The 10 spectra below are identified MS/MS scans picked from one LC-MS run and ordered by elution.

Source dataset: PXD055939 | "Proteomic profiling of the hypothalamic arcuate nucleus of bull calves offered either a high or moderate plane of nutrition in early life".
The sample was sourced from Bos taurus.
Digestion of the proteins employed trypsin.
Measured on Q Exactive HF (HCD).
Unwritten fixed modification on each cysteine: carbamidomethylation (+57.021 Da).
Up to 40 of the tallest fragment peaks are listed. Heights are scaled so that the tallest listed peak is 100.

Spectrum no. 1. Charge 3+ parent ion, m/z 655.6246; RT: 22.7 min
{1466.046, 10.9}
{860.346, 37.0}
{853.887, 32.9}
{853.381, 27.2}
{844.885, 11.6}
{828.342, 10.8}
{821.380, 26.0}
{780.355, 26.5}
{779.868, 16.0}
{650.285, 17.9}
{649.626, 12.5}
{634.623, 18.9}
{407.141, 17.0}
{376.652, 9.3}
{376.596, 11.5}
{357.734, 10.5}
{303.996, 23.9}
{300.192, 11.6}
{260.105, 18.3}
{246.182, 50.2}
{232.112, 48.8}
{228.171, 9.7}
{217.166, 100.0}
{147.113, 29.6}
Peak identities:
| m/z | ion |
|---|---|
| 147.113 | y1 +K |
| 246.182 | y2 +V |
| 779.868 | y13 2+ |
| 853.381 | y14 2+ +M[Oxidation] |
| 260.105 | b2 +CV |
| 407.141 | b3 +M[Oxidation] |
| 860.346 | b14 2+ |
| 228.171 | y2-H2O |
| 821.380 | y14-CH4SO 2+ |
| 844.885 | y14-NH3 2+ |
| 232.112 | a2 |
| 649.626 | prec-H2O 3+ |
| 853.887 | y14 2+ M+1 |
What it could be:
1. CVM[Oxidation]AQYNRHDSPEDVK, high, 90%
Mass error: +0.2 ppm
Intensity explained: 57%
Source protein: Stress-induced-phosphoprotein 1 (STIP1, Q3ZBZ8)
Residues: 471-486
Taxon: Bos taurus

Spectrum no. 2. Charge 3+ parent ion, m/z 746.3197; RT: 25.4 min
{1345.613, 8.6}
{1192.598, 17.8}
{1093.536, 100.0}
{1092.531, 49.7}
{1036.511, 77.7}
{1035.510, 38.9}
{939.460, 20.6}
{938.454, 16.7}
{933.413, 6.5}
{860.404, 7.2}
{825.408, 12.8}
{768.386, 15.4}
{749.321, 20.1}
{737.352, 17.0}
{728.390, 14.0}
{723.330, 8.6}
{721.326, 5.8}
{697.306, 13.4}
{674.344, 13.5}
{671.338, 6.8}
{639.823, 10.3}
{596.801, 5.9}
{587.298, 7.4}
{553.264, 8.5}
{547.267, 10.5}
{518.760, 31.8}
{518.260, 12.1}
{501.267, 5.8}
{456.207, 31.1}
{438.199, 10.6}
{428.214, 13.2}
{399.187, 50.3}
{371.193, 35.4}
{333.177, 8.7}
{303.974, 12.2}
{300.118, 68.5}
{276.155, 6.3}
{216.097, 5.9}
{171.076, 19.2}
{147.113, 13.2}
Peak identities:
| m/z | ion |
|---|---|
| 147.113 | y1 +K |
| 587.298 | y5 |
| 674.344 | y6 +S |
| 860.404 | y8 +DA |
| 749.321 | b7 |
| 721.326 | a7 |
What it could be:
1. HPEGQEAPGESEEDASPEVDK, high, 90%
Mass error: -1.4 ppm
Intensity explained: 8%
Source protein: Secretogranin-1 (CHGB, P23389)
Residues: 239-259
Taxon: Bos taurus

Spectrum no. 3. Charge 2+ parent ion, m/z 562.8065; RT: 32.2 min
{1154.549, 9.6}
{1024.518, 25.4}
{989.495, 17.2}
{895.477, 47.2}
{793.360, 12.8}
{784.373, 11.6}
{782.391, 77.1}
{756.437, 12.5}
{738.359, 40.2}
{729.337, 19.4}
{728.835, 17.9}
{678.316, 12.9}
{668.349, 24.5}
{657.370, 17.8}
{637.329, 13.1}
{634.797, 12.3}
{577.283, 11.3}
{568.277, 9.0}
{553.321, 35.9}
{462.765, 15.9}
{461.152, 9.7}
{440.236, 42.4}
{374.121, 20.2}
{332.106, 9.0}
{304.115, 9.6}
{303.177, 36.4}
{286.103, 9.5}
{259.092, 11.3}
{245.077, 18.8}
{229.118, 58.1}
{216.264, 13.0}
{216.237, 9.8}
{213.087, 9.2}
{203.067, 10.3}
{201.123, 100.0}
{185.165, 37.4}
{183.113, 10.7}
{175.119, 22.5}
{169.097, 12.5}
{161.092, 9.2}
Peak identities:
| m/z | ion |
|---|---|
| 175.119 | y1 +R |
| 657.370 | y6 |
| 756.437 | y7 +V |
| 462.765 | y9 2+ +PA |
What it could be:
1. AEPAVTVANPR, high, 90%
Mass error: -0.1 ppm
Intensity explained: 8%
Source protein: Reticulon (RTN4, F1N405)
Residues: 317-327
Taxon: Bos taurus
Further peaks fit a co-eluting peptide: VETSDEEINDLHQR, charge 3, m/z 562.26; its peaks: b2 229.118, y2 303.177, y3 440.236, y4 553.321, y5 668.349, y6 782.391, y7 895.477, y8 1024.518

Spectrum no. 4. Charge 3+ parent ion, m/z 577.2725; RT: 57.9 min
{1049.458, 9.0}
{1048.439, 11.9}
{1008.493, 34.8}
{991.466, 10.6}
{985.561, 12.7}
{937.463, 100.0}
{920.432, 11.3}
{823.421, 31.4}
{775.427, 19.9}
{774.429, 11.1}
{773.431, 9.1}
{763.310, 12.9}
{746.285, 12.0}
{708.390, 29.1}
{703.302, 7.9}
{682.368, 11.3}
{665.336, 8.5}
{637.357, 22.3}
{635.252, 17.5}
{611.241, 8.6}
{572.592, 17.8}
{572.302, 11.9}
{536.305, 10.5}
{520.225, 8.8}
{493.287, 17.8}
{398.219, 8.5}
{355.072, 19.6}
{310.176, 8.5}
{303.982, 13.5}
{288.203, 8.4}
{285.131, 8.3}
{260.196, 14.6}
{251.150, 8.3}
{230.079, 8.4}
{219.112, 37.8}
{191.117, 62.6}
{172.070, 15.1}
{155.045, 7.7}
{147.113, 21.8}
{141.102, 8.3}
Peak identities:
| m/z | ion |
|---|---|
| 147.113 | y1 +K |
| 520.225 | y4 +DEE |
| 635.252 | y5 +D |
| 763.310 | y6 +Q |
| 1048.439 | y9 +PST |
| 172.070 | b2 +GN |
| 682.368 | b6 |
| 746.285 | y6-NH3 |
| 155.045 | b2-NH3 |
| 665.336 | b6-NH3 |
What it could be:
1. GNLLHFPSTQDDEEK, high, 90%
Mass error: +0.1 ppm
Intensity explained: 18%
Source protein: TP53-binding protein 1 (TP53BP1, E1BDS6)
Residues: 1054-1068
Taxon: Bos taurus

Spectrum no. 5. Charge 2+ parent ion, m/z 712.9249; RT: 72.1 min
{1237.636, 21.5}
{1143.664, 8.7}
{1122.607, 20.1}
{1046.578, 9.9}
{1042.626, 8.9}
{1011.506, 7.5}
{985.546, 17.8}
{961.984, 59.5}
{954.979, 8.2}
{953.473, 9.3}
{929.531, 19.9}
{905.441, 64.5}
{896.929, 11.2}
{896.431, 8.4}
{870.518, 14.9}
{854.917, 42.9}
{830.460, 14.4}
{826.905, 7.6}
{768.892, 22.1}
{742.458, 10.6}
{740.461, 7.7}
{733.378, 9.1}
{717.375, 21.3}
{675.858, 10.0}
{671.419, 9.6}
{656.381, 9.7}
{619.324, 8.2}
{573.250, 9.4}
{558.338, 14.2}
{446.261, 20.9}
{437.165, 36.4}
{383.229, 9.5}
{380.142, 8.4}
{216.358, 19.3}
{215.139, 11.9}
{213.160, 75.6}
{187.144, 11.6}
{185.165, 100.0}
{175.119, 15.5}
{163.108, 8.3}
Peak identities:
| m/z | ion |
|---|---|
| 717.375 | y7 |
| 830.460 | y8 +L |
| 929.531 | y9 +V |
| 1042.626 | y10 +I |
| 1143.664 | y11 +T |
| 656.381 | y13 2+ +PA |
| 383.229 | b4 |
What it could be:
1. IPATIVLPEGTSVK, high, 90%
Mass error: +4.6 ppm
Intensity explained: 11%
Source protein: L-serine deaminase (SDSL, A5PKH5)
Residues: 88-101
Taxon: Bos taurus
Further peaks fit a co-eluting peptide: IVITGDADIDHDQALAQAIR, charge 3, m/z 712.38; its peaks: y1 175.119, b2 213.160, y5 558.338, y6 671.419, y7 742.458, y8 870.518, y9 985.546, y10 1122.607, y11 1237.636

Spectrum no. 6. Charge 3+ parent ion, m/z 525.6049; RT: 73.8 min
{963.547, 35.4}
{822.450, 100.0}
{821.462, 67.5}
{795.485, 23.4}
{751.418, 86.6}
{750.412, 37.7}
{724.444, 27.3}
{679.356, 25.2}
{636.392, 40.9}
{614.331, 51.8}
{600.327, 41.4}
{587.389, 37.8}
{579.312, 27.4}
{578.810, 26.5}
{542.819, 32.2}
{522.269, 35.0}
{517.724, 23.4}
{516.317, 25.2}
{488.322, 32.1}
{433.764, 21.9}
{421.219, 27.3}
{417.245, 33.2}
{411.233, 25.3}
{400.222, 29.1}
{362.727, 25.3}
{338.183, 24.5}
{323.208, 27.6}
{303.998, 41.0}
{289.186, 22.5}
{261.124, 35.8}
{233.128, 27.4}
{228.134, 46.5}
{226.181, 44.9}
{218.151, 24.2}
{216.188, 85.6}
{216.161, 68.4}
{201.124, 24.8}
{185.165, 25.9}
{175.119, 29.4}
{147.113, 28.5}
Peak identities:
| m/z | ion |
|---|---|
| 175.119 | y1 +R |
| 488.322 | y4 +TVL |
| 587.389 | y5 +V |
| 724.444 | y6 +H |
| 362.727 | y6 2+ |
| 795.485 | y7 +A |
| 433.764 | y8 2+ +A |
| 542.819 | y10 2+ +FA |
| 600.327 | y11 2+ +D |
What it could be:
1. M[Oxidation]DLDFAAAHVTVLR, very high, 99%
Mass error: +0.4 ppm
Intensity explained: 18%
Source protein: Leucine rich repeat containing 47 (LRRC47, A0AAA9TA93)
Residues: 640-653
Taxon: Bos taurus

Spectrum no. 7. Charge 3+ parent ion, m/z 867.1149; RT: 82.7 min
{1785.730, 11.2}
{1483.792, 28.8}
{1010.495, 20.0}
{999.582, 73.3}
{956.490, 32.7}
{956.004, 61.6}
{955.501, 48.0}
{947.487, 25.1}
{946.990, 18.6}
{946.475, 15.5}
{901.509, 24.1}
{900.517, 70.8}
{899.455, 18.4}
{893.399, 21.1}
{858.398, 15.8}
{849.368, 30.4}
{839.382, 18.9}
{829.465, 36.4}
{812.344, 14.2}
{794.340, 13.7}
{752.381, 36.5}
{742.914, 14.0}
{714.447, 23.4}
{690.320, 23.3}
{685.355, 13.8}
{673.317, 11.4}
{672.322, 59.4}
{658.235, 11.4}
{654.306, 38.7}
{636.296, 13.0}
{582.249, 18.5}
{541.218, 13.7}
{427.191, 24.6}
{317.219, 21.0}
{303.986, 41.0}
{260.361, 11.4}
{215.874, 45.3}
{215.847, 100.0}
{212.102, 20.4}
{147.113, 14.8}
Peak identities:
| m/z | ion |
|---|---|
| 147.113 | y1 +K |
| 317.219 | y3 +AV |
| 714.447 | y7 |
| 829.465 | y8 +D |
| 900.517 | y9 +A |
| 999.582 | y10 +V |
| 1483.792 | y16 |
| 955.501 | y20 2+ |
| 690.320 | b7 |
| 946.990 | y20-NH3 2+ |
| 672.322 | b7-H2O |
| 427.191 | internal-PNTN |
| 947.487 | y20-NH3 2+ M+1 |
| 956.004 | y20 2+ M+1 |
What it could be:
1. GTSTETIPNTNPSGGSVVADLNGLAVK, high, 90%
Mass error: +3.5 ppm
Intensity explained: 46%

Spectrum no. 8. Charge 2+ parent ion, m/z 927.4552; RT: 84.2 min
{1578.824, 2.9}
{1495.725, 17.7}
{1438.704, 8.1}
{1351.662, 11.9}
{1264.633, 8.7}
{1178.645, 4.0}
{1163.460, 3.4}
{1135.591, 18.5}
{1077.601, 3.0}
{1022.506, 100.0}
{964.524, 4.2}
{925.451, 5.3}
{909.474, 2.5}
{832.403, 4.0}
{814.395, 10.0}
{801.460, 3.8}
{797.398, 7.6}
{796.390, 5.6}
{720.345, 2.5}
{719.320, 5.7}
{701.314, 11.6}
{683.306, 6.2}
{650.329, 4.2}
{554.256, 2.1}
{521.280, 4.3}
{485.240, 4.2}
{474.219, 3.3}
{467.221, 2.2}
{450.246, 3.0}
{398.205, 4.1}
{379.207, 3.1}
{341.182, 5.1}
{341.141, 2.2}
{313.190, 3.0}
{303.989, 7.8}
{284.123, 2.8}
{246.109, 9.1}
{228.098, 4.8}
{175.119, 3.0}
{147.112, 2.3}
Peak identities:
| m/z | ion |
|---|---|
| 175.119 | y1 +R |
| 379.207 | y3 +GF |
| 450.246 | y4 +A |
| 521.280 | y5 +A |
| 650.329 | y6 +E |
| 797.398 | y7 +F |
| 925.451 | y9 +GA |
| 1022.506 | y10 +P |
| 1135.591 | y11 +L |
| 1264.633 | y12 +E |
| 1351.662 | y13 +S |
| 1438.704 | y14 +S |
| 1495.725 | y15 +G |
| 246.109 | b3 +SGT |
| 719.320 | b8 |
| 832.403 | b9 +L |
| 796.390 | y16-NH3 2+ |
| 228.098 | b3-H2O |
| 341.182 | b4-H2O |
| 398.205 | b5-H2O |
| 485.240 | b6-H2O |
| 701.314 | b8-H2O |
| 814.395 | b9-H2O |
What it could be:
1. SGTIGSSELPGAFEAAGFR, very high, 99%
Mass error: +0.2 ppm
Intensity explained: 82%

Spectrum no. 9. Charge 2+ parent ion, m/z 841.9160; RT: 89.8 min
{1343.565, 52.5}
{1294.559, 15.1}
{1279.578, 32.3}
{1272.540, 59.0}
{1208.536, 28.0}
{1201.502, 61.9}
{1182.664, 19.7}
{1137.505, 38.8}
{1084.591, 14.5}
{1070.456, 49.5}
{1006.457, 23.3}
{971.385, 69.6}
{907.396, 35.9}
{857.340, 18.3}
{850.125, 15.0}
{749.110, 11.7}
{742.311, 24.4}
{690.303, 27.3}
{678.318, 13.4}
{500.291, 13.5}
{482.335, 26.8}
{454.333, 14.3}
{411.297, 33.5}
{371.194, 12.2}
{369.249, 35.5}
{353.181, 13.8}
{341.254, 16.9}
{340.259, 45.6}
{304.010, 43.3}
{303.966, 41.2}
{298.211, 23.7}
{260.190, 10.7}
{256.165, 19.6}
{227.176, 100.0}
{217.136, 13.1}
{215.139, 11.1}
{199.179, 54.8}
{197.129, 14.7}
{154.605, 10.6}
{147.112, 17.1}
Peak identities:
| m/z | ion |
|---|---|
| 742.311 | y5 |
| 857.340 | y6 +D |
| 971.385 | y7 +N |
| 1070.456 | y8 +V |
| 1201.502 | y9 +M |
| 1272.540 | y10 +A |
| 1343.565 | y11 +A |
| 227.176 | b2 +LL |
| 340.259 | b3 +L |
| 411.297 | b4 +A |
| 482.335 | b5 +A |
| 678.318 | y5-CH4SO |
| 907.396 | y7-CH4SO |
| 1006.457 | y8-CH4SO |
| 1137.505 | y9-CH4SO |
| 1208.536 | y10-CH4SO |
| 1279.578 | y11-CH4SO |
| 199.179 | a2 |
| 256.165 | internal-LAA |
| 298.211 | internal-LLA |
| 369.249 | internal-LLAA |
What it could be:
1. LLLAAMVNDYEQM[Oxidation]R, very high, 99%
Mass error: +0.4 ppm
Intensity explained: 72%
Source protein: Calcitonin receptor-stimulating peptide 1 (CRSP1, Q75V95)
Residues: 48-61
Taxon: Bos taurus

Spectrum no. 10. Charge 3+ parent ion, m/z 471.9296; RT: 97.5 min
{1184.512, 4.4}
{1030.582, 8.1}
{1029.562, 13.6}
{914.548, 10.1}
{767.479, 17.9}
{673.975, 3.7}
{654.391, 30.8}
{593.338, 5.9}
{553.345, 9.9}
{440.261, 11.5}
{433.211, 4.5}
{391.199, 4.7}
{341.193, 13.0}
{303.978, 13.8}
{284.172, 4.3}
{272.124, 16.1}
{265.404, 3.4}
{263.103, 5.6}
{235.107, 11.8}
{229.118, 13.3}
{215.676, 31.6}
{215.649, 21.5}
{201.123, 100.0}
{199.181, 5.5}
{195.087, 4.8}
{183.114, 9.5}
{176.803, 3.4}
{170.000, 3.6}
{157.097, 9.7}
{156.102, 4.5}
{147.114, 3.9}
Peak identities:
| m/z | ion |
|---|---|
| 147.114 | y1 +K |
| 284.172 | y2 +H |
| 341.193 | y3 +G |
| 440.261 | y4 +V |
| 553.345 | y5 +I |
| 654.391 | y6 +T |
| 767.479 | y7 +L |
| 914.548 | y8 +F |
| 1029.562 | y9 +D |
| 593.338 | y11 2+ +GV |
| 229.118 | b2 +DL |
| 201.123 | a2 |
| 157.097 | internal-GV |
| 195.087 | internal-GH |
| 235.107 | internal-DF-CO |
| 263.103 | internal-DF |
| 272.124 | internal-GVD |
What it could be:
1. DLGVDFLTIVGHK, very high, 99%
Mass error: +0.4 ppm
Intensity explained: 70%
Source protein: Selenocysteine lyase (SCLY, A2VDS1)
Residues: 240-252
Taxon: Bos taurus